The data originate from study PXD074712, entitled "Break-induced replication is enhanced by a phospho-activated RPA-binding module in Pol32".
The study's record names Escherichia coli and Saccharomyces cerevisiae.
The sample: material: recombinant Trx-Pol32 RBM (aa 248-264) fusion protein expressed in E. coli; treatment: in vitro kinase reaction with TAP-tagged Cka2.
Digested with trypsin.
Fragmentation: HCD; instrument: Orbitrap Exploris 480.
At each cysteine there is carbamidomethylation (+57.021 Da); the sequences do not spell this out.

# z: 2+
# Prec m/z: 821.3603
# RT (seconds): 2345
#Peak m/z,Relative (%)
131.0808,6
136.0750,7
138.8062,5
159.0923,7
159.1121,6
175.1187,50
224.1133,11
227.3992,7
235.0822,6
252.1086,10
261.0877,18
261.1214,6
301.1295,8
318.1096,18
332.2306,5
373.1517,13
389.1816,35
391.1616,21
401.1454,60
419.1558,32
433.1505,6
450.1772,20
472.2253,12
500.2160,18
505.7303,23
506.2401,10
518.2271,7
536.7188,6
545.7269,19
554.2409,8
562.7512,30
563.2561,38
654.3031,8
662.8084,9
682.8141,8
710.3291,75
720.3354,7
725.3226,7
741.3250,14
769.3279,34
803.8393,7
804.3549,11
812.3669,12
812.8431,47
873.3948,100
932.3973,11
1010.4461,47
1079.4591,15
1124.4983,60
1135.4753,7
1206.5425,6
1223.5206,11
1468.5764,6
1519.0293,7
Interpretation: YN[Ammonia-loss]GTVNHYFLCDR [0.70]
Matched peaks: y(6) = 873.39 | y(5) = 710.33 | y(8) = 1124.50 | b(4)-H2O = 401.15 | y(1) = 175.12 | y(7) = 1010.45 | p-NH3^2 = 812.84 | y(4) = 563.26 | b(7) = 769.33 | b(4) = 419.16 | y(8)^2 = 562.75 | y(7)^2 = 505.73 | a(4) = 391.16 | y(3) = 450.18 | b(3) = 318.11 | b(2) = 261.09 | b(5)-H2O = 500.22 | b(9) = 1079.46 | b(8) = 932.40 | internal NH-CO = 224.11 | internal NH = 252.11 | y(10)^2 = 662.81 | internal HY = 301.13 | y(8)-NH3^2 = 554.24 | y(10)-NH3^2 = 654.30 | y(11)-NH3^2 = 682.81 | imm. Y = 136.08 | b(5) = 518.23 | y(9)-NH3 = 1206.54 | y(3)-NH3 = 433.15